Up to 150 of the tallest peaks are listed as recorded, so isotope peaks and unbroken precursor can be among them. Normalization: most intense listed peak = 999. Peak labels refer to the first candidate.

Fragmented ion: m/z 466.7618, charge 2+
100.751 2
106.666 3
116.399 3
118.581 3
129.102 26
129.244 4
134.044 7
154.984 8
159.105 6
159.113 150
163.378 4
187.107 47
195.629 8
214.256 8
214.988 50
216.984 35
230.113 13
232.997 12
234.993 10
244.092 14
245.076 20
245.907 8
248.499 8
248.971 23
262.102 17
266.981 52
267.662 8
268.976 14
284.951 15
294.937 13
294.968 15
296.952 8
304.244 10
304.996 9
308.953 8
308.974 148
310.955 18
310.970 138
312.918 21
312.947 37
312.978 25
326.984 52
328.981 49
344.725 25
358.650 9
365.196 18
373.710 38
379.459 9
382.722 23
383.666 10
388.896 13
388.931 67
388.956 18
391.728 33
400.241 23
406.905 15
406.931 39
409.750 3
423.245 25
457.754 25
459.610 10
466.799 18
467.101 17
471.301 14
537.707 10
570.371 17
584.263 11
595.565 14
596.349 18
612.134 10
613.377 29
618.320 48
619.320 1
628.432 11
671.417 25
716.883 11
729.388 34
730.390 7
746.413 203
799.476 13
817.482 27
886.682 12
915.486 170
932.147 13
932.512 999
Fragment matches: 134.044 = y1 +D | 262.102 = y2 +Q | 618.320 = y5 +RVT | 746.413 = y6 +K | 373.710 = y6++ | 423.245 = y7++ +V | 187.107 = b2 +SV | 471.301 = b4 +KR | 570.371 = b5 +V | 671.417 = b6 +T | 799.476 = b7 +Q | 400.241 = b7++ | 244.092 = y2-H2O | 245.076 = y2-NH3 | 729.388 = y6-NH3 | 365.196 = y6-NH3++ | 391.728 = b7-NH3++ | 159.113 = a2 | 457.754 = prec-H2O++ | 932.512 = prec | 619.320 = y5 iso1 | 730.390 = y6-NH3 iso1
Rank 1: SVKRVTQD
P(correct): 0.99
Modified residues: none; Molecular formula: C38H69N13O14; Theoretical neutral mass: 931.5087 Da; Error: +0.4 ppm; Share of listed intensity explained: 54%; Bond coverage: 7 of 7; Source protein: T-cell surface glycoprotein CD4 (CD4, P01730); Residues: 262-269; Taxon: Homo sapiens; Precursor neutral mass: 931.509 Da; Order not shown by the fragments: none

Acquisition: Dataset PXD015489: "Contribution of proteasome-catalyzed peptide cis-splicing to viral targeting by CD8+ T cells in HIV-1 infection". Sample origin: Homo sapiens. Sample conditions: strain: C8166; material: T cell line cells; treatment: HIV-1 IIIB infection; extract: HLA class I-bound peptides (W6/32 immunoprecipitation). Digestion enzyme: none used. Mass spectrometer used: Orbitrap Fusion Lumos.